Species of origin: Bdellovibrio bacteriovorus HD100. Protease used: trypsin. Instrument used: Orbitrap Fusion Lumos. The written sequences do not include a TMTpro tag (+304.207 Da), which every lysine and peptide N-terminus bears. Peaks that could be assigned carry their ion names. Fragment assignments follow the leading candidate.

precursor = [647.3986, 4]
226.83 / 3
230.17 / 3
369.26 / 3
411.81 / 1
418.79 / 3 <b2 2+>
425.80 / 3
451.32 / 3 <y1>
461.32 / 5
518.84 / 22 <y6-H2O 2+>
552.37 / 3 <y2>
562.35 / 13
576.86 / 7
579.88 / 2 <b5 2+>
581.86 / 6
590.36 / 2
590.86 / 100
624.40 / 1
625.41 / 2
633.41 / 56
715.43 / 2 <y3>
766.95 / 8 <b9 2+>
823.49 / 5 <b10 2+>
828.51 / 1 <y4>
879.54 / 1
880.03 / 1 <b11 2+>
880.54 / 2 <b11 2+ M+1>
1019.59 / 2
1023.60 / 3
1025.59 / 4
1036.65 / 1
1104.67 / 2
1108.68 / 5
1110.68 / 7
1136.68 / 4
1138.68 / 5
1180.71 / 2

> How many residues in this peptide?
15 residues long.

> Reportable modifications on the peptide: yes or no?
Modifications to report: none.

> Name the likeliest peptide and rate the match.
  VKPPQSGTELLLYTK [99%]

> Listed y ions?
y1, y2, y3 and y4.

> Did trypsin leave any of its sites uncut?
None.